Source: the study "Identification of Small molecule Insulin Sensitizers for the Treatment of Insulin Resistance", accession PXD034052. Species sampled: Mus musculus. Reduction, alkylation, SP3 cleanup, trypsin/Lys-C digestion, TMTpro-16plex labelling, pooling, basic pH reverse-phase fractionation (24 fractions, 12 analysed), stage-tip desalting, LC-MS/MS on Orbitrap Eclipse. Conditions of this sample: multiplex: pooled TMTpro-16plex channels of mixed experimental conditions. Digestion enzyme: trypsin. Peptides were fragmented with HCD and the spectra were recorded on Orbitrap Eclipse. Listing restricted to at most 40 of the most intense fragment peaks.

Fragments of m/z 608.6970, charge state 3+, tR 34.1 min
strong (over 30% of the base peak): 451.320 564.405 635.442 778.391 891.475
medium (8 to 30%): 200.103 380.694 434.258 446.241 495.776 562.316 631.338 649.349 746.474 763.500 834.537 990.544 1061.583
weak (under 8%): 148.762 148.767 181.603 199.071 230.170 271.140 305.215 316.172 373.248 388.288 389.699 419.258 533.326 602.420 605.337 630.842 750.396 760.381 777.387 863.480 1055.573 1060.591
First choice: (tmtpro)-EQSELVAQALK(tmtpro) - 99%
Molecular formula: C68[13C]14H140N16[15N]4O25; Matched intensity: 79%; Bond coverage: 10 of 10; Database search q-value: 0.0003; Taxon: Mus musculus; Order taken from the database: none
Identified fragments: int AQ (200.103), int AQA (271.140), cleaved tag (305.215), b1 (434.258), y1 (451.320), b2 (562.316), y2 (564.405), b3-H2O (631.338), y3 (635.442), b3 (649.349), y4-NH3 (746.474), a4 (750.396), b4-H2O (760.381), y4 (763.500), b4 (778.391), y5 (834.537), a5 (863.480), b5 (891.475), b6 (990.544), b7 (1061.583)